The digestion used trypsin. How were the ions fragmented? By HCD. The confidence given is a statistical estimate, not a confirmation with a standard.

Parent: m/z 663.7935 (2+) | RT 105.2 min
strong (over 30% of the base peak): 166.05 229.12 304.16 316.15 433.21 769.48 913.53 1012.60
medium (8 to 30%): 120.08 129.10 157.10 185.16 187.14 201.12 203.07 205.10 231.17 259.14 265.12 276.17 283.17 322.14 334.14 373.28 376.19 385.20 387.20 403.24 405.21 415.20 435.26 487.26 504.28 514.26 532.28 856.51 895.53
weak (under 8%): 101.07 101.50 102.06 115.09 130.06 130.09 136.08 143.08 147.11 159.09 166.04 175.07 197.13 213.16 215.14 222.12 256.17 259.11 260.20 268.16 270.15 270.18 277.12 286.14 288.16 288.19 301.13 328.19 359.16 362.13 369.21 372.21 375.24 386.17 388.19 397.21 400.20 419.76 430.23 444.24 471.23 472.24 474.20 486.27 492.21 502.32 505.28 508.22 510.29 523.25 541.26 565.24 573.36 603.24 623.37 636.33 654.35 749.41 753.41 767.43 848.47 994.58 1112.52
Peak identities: [(166.05, "y1 +M(+15.99)"), (265.12, "y2 +V"), (322.14, "y3 +G"), (508.22, "y4 +W"), (565.24, "y5 +G"), (143.08, "b2 +AA"), (386.17, "b4 +QD"), (102.06, "y1-CH4SO"), (201.12, "y2-CH4SO"), (603.24, "b6-NH3"), (115.09, "a2"), (101.07, "imm. Q"), (120.08, "imm. F"), (159.09, "imm. W")]
Best match: AAQDSFAAGWGVM(+15.99) (prob. 60%)